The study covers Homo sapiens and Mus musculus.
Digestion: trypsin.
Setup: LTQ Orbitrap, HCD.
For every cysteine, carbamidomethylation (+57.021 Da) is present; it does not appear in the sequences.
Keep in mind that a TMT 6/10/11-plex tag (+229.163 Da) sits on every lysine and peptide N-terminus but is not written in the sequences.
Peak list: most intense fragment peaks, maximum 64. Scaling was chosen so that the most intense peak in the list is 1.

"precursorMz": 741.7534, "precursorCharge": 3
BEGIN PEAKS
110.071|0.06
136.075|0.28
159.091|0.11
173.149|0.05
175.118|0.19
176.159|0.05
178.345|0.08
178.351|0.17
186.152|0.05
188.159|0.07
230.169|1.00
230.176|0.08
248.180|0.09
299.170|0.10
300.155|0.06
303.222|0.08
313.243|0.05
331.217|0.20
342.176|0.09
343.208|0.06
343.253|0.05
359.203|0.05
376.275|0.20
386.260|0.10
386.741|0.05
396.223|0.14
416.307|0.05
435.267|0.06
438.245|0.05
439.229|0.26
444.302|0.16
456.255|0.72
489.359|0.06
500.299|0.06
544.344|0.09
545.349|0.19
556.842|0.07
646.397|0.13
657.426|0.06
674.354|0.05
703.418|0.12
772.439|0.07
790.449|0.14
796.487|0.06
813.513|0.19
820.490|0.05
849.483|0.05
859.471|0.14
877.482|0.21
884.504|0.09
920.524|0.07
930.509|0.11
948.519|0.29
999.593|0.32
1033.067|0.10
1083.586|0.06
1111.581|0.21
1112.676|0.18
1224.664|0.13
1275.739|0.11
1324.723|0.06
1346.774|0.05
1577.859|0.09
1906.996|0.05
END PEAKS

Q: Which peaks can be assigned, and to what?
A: 175.12 (y1 +R), 359.20 (y3 +PS), 456.26 (y4 +P), 813.51 (y5 +K), 999.59 (y6 +W), 500.30 (y6(2+)), 1112.68 (y7 +L), 556.84 (y7(2+)), 1275.74 (y8 +Y), 1346.77 (y9 +A), 1577.86 (y12 +GSS), 331.22 (b1 +T), 444.30 (b2 +L), 545.35 (b3 +T), 646.40 (b4 +T), 703.42 (b5 +G), 790.45 (b6 +S), 877.48 (b7 +S), 948.52 (b8 +A), 1111.58 (b9 +Y), 1224.66 (b10 +L), 884.50 (b12(2+) +WK), 342.18 (y3-NH3), 438.25 (y4-H2O), 439.23 (y4-NH3), 796.49 (y5-NH3), 772.44 (b6-H2O), 859.47 (b7-H2O), 930.51 (b8-H2O), 303.22 (a1), 416.31 (a2), 849.48 (a7), 920.52 (a8), 1083.59 (a9), 544.34 (internal WK), 657.43 (internal LWK), 820.49 (internal YLWK), 136.08 (imm. Y), 159.09 (imm. W), 230.17 (whole tag)

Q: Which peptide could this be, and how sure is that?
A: TLTTGSSAYLWKPPSR
Certainty: confident
Runners-up: n/a

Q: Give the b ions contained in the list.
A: b1, b2, b3, b4, b5, b6, b7, b8, b9, b10 and b12.

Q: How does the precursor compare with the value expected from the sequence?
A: The calculated m/z comes out at 741.7561, for an error of -3.7 ppm.

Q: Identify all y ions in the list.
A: y1, y3, y4, y5, y6, y7, y8, y9 and y12.